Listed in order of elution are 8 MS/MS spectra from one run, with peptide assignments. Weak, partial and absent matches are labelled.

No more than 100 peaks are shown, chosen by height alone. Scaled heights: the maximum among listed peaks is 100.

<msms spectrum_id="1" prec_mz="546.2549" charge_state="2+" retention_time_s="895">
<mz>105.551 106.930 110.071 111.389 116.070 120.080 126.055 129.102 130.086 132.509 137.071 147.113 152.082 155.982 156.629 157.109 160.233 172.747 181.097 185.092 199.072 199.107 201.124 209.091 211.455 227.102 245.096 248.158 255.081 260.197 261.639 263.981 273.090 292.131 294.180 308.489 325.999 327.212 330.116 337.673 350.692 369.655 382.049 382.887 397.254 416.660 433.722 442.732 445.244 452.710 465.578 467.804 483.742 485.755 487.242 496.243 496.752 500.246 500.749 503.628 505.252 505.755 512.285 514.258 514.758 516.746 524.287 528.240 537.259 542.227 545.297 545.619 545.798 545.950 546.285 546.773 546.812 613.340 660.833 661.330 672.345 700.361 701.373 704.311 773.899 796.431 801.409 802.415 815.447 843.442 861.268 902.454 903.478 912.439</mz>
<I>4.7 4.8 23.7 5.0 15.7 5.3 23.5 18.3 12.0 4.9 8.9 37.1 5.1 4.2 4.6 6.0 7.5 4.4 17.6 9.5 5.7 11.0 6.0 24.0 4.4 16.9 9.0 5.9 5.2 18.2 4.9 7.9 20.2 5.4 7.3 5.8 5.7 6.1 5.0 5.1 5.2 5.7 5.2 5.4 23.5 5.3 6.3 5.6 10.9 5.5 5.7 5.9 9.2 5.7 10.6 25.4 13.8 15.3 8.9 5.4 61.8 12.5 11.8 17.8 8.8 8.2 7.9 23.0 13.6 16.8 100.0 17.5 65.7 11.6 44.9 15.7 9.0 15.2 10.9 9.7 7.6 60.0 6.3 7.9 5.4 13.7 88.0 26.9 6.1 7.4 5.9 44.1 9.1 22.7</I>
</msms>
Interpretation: (ac)-M(ox)TTSTDHLK
Posterior probability: 0.99
Competing matches: none close
Modifications: acetylation on the N-terminus and oxidation on M1
Peak annotations: 147.113 y1, 260.197 y2, 397.254 y3, 512.285 y4, 700.361 y6, 801.409 y7, 902.454 y8, 416.660 b7²⁺, 129.102 y1-H2O, 130.086 y1-NH3, 442.732 y8-H2O²⁺, 227.102 b2-CH4SO, 273.090 b2-H2O, 514.258 p-CH4SO²⁺, 110.071 H immonium, 514.758 p-CH4SO²⁺+i, 802.415 y7+i

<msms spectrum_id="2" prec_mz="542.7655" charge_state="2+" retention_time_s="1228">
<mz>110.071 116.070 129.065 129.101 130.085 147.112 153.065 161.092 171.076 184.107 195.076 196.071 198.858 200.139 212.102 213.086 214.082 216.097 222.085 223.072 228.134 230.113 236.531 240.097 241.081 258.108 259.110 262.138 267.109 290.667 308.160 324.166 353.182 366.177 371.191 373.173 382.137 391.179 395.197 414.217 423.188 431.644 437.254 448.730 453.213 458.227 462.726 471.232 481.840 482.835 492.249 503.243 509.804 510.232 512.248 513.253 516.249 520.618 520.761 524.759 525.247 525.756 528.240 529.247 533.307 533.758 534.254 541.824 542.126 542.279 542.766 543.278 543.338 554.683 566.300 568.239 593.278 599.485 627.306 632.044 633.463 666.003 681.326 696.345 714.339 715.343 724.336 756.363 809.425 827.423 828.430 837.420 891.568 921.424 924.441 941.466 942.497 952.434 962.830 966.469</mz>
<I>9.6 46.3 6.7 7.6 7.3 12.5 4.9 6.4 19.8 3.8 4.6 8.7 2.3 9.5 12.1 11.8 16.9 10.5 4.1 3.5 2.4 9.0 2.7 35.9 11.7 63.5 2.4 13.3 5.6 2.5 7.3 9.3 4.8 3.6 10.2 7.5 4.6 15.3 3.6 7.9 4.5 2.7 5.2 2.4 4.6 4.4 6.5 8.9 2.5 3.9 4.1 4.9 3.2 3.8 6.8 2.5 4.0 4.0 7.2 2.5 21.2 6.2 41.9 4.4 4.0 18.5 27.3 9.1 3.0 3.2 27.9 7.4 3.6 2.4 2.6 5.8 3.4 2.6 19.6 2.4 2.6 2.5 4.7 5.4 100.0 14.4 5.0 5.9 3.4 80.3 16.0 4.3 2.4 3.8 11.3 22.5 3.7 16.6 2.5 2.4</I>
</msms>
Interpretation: (ac)-TNLSVHEDK
Posterior probability: 0.99
Competing matches: none close
Modifications: acetylation on the N-terminus
Peak annotations: 147.112 y1, 262.138 y2, 391.179 y3, 528.240 y4, 627.306 y5, 714.339 y6, 827.423 y7, 414.217 y7²⁺, 941.466 y8, 471.232 y8²⁺, 258.108 b2, 371.191 b3, 458.227 b4, 129.101 y1-H2O, 130.085 y1-NH3, 373.173 y3-H2O, 510.232 y4-H2O, 924.441 y8-NH3, 462.726 y8-NH3²⁺, 240.097 b2-H2O, 241.081 b2-NH3, 353.182 b3-H2O, 116.070 a1, 230.113 a2, 533.758 p-H2O²⁺, 534.254 p-NH3²⁺, 542.766 p²⁺, 200.139 int. NL-CO, 228.134 int. NL, 267.109 int. HE, 324.166 int. SVH, 366.177 int. VHE, 382.137 int. HED, 110.071 H immonium, 259.110 b2+i, 529.247 y4+i, 715.343 y6+i, 828.430 y7+i

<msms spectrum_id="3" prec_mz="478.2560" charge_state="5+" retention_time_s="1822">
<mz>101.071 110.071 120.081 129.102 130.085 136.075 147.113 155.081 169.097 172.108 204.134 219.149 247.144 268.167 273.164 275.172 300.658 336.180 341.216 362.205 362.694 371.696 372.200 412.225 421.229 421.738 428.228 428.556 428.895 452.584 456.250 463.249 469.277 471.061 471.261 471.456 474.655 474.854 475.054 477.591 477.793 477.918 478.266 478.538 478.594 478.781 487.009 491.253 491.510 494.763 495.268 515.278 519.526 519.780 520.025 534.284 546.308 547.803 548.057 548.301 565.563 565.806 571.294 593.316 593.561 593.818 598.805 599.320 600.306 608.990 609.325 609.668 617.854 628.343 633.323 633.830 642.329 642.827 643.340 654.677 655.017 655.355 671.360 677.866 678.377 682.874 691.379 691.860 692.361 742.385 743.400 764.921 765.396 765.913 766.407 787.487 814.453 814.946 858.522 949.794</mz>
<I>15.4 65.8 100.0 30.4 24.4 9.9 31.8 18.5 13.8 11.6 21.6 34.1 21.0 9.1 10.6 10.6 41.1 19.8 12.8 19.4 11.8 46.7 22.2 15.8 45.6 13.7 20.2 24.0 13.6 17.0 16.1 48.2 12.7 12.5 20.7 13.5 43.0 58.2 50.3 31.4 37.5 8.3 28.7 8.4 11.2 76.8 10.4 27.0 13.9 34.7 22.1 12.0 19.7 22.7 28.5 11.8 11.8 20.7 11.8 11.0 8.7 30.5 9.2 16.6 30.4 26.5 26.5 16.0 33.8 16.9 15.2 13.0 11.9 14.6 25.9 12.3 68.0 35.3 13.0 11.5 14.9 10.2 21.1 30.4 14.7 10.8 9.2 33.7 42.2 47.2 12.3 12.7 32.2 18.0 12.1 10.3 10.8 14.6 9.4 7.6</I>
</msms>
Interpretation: QAILHLERHDSVFVAAHTSAGK
Posterior probability: 0.99
Competing matches: none close
Modifications: none
Peak annotations: 147.113 y1, 204.134 y2, 275.172 y3, 362.205 y4, 463.249 y5, 600.306 y6, 300.658 y6²⁺, 671.360 y7, 336.180 y7²⁺, 742.385 y8, 371.696 y8²⁺, 421.229 y9²⁺, 494.763 y10²⁺, 571.294 y16³⁺, 608.990 y17³⁺, 654.677 y18³⁺, 692.361 y19³⁺, 129.102 y1-H2O, 130.085 y1-NH3, 362.694 y8-H2O²⁺, 412.225 y9-H2O²⁺, 546.308 b5-NH3, 273.164 b5-H2O²⁺, 598.805 b10-NH3²⁺, 642.329 b11-NH3²⁺, 691.379 b12-H2O²⁺, 691.860 b12-NH3²⁺, 765.396 b13-NH3²⁺, 814.453 b14-H2O²⁺, 814.946 b14-NH3²⁺, 101.071 a1, 172.108 a2, 474.655 p-H2O⁵⁺, 474.854 p-NH3⁵⁺, 219.149 int. VF-CO, 247.144 int. VF, 110.071 H immonium, 120.081 F immonium, 372.200 y8²⁺+i, 475.054 p-NH3⁵⁺+i, 495.268 y10²⁺+i, 609.325 y17³⁺+i, 642.827 b11-NH3²⁺+i, 655.017 y18³⁺+i, 655.355 y18³⁺+2i

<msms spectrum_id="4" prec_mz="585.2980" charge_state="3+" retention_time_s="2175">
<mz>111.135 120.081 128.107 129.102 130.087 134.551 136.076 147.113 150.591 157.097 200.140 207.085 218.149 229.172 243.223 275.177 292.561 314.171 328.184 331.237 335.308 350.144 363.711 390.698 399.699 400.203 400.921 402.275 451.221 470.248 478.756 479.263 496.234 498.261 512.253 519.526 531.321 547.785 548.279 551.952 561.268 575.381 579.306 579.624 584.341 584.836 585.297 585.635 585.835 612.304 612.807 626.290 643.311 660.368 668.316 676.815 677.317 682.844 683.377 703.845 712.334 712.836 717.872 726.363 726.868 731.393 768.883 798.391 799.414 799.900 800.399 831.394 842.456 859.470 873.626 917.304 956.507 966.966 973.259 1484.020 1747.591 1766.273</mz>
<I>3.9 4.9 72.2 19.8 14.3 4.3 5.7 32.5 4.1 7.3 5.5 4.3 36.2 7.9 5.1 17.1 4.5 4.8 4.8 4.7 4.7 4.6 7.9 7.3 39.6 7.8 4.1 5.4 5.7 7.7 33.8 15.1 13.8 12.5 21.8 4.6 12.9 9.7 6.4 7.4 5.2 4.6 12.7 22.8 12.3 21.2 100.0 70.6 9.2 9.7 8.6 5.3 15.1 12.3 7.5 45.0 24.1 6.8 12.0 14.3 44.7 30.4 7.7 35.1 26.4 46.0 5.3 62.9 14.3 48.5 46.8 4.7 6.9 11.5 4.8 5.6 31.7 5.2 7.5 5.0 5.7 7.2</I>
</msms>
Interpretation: (ac)-LFSRHDPQAEEALAK
Posterior probability: 0.99
Competing matches: none close
Modifications: acetylation on the N-terminus
Peak annotations: 147.113 y1, 218.149 y2, 331.237 y3, 402.275 y4, 531.321 y5, 660.368 y6, 731.393 y7, 956.507 y9, 478.756 y9²⁺, 682.844 y12²⁺, 726.363 y13²⁺, 799.900 y14²⁺, 798.391 b6, 399.699 b6²⁺, 512.253 b8²⁺, 612.304 b10²⁺, 676.815 b11²⁺, 712.334 b12²⁺, 768.883 b13²⁺, 129.102 y1-H2O, 130.087 y1-NH3, 200.140 y2-H2O, 470.248 y9-NH3²⁺, 390.698 b6-H2O²⁺, 128.107 a1, 275.177 a2, 579.306 p-H2O³⁺, 579.624 p-NH3³⁺, 585.297 p³⁺, 314.171 int. EAL, 350.144 int. HDP, 120.081 F immonium, 400.203 b6²⁺+i, 585.635 p³⁺+i, 612.807 b10²⁺+i, 677.317 b11²⁺+i, 712.836 b12²⁺+i, 726.868 y13²⁺+i, 800.399 y14²⁺+i

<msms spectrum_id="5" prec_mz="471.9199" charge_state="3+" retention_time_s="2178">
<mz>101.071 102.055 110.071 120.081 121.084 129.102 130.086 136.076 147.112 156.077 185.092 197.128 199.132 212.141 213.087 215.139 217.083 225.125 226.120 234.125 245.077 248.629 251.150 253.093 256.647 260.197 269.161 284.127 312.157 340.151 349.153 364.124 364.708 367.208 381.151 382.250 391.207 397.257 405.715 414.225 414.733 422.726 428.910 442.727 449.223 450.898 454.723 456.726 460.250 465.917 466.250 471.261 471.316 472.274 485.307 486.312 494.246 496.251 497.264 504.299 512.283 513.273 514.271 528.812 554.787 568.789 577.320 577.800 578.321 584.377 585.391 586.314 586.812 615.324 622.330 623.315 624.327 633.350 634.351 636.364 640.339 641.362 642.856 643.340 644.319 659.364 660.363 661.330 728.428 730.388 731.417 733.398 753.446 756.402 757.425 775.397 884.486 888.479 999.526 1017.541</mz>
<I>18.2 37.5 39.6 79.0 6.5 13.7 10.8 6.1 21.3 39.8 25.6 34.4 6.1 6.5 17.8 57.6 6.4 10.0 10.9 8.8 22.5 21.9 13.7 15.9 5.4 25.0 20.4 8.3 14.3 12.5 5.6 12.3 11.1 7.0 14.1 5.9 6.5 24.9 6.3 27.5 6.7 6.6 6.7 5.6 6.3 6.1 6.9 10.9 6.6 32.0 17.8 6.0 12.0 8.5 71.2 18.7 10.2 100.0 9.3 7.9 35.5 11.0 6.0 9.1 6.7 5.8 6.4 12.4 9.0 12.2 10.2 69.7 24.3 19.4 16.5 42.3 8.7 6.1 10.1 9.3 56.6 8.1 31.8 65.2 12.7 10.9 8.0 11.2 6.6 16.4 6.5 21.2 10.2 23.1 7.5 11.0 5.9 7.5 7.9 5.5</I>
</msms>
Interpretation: ELDRFIQDHLK
Posterior probability: 0.99
Competing matches: none close
Modifications: none
Peak annotations: 147.112 y1, 260.197 y2, 397.257 y3, 199.132 y3²⁺, 512.283 y4, 256.647 y4²⁺, 640.339 y5, 586.314 y9²⁺, 642.856 y10²⁺, 428.910 y10³⁺, 661.330 b5, 129.102 y1-H2O, 130.086 y1-NH3, 622.330 y5-H2O, 623.315 y5-NH3, 312.157 y5-NH3²⁺, 577.320 y9-H2O²⁺, 577.800 y9-NH3²⁺, 634.351 y10-NH3²⁺, 225.125 b2-H2O, 340.151 b3-H2O, 496.251 b4-H2O, 248.629 b4-H2O²⁺, 756.402 b6-H2O, 442.727 b7-H2O²⁺, 568.789 b9-H2O²⁺, 102.055 a1, 215.139 a2, 465.917 p-H2O³⁺, 251.150 int. HL, 253.093 int. DH, 381.151 int. QDH, 101.071 Q immonium, 110.071 H immonium, 120.081 F immonium, 121.084 F immonium+i, 466.250 p-H2O³⁺+i, 586.812 y9²⁺+i

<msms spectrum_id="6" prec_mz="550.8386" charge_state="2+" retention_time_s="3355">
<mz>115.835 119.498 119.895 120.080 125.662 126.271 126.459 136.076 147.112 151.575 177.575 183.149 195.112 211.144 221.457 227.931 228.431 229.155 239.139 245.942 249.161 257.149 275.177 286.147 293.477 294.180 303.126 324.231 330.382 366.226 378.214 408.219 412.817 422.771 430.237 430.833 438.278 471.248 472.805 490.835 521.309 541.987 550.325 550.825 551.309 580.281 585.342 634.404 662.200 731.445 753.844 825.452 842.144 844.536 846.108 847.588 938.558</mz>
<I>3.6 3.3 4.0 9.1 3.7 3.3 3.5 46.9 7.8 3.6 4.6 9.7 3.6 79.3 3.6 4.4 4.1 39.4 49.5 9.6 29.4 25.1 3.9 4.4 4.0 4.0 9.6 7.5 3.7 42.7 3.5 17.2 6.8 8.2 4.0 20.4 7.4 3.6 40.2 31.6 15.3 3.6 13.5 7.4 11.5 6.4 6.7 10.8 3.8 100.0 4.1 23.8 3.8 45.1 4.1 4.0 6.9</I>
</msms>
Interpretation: (ac)-TILPLINFK
Posterior probability: 0.99
Competing matches: none close
Modifications: acetylation on the N-terminus
Peak annotations: 147.112 y1, 294.180 y2, 408.219 y3, 521.309 y4, 634.404 y5, 731.445 y6, 366.226 y6²⁺, 844.536 y7, 422.771 y7²⁺, 257.149 b2, 239.139 b2-H2O, 229.155 a2, 183.149 int. LP-CO, 211.144 int. LP, 324.231 int. ILP, 585.342 int. PLINF, 120.080 F immonium

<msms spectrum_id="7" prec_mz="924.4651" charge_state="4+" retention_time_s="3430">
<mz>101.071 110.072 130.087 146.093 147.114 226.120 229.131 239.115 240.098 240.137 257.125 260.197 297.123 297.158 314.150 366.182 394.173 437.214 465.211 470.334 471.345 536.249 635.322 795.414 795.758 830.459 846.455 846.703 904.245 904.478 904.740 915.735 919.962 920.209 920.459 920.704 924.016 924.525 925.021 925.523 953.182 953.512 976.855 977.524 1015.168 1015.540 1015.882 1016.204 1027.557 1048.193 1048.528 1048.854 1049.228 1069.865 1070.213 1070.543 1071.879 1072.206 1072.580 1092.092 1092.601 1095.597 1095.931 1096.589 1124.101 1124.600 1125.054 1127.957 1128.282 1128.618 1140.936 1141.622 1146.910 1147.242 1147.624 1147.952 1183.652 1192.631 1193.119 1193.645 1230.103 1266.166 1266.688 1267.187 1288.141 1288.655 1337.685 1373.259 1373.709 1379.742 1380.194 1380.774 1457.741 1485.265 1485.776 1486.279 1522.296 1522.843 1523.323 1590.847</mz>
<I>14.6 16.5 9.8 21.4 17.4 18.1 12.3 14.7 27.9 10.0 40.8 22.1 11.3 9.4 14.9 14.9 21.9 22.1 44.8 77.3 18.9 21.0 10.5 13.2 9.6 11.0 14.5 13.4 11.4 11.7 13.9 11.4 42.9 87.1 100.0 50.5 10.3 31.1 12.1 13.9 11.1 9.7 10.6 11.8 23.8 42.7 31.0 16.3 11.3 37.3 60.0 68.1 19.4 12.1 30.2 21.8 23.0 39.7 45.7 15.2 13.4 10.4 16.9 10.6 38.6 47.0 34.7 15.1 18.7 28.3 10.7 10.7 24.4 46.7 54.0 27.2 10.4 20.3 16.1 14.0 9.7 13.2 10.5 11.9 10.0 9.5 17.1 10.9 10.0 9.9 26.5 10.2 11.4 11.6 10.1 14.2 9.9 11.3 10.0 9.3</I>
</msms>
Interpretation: QQGPAAVDAVNIFHPYFYGDRM(ox)DLSSITDPLIK
Posterior probability: 0.90
Competing matches: none close
Modifications: oxidation on M22
Peak annotations: 147.114 y1, 260.197 y2, 470.334 y4, 920.459 y16²⁺, 1015.168 y26³⁺, 1048.193 y27³⁺, 1071.879 y28³⁺, 1146.910 y31³⁺, 257.125 b2, 314.150 b3, 130.087 y1-NH3, 1183.652 y11-H2O, 239.115 b2-H2O, 240.098 b2-NH3, 297.123 b3-NH3, 394.173 b4-NH3, 465.211 b5-NH3, 536.249 b6-NH3, 635.322 b7-NH3, 101.071 a1, 229.131 a2, 919.962 p-H2O⁴⁺, 920.209 p-NH3⁴⁺, 226.120 int. GPA, 240.137 int. PAA, 297.158 int. GPAA, 110.072 H immonium, 1048.528 y27³⁺+i, 1048.854 y27³⁺+2i, 1072.206 y28³⁺+i, 1147.242 y31³⁺+i

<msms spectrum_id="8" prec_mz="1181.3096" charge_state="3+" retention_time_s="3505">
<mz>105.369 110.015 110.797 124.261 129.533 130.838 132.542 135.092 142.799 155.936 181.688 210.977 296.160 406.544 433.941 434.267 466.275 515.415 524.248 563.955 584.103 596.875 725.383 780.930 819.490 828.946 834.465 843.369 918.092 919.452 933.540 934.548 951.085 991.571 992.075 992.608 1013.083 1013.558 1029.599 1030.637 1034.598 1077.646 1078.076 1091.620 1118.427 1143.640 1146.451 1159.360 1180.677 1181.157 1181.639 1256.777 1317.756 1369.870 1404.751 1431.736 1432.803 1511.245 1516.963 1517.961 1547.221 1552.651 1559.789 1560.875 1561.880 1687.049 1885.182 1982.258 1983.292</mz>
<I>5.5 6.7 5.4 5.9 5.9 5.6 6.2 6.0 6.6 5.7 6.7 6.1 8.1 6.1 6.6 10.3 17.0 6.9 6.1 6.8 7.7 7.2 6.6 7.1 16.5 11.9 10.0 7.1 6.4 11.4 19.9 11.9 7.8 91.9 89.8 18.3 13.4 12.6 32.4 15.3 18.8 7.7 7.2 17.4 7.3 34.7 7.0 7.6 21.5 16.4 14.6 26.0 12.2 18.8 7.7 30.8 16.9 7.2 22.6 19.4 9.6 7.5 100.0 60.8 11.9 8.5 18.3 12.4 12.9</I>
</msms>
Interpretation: NLSLRYSVTGPGADQPPTGIFIINPISGQLSVTK picked at isotope +1
Posterior probability: 0.60
Competing matches: none close
Peak annotations: 434.267 y4, 1029.599 y10, 1143.640 y11, 991.571 y19²⁺, 1431.736 b14, 1559.789 b15, 919.452 b18-NH3²⁺, 296.160 int. PPT, 992.075 y19²⁺+i

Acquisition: In terms of species, the sample is from Homo sapiens. The digest was prepared with trypsin. Frag. method: HCD.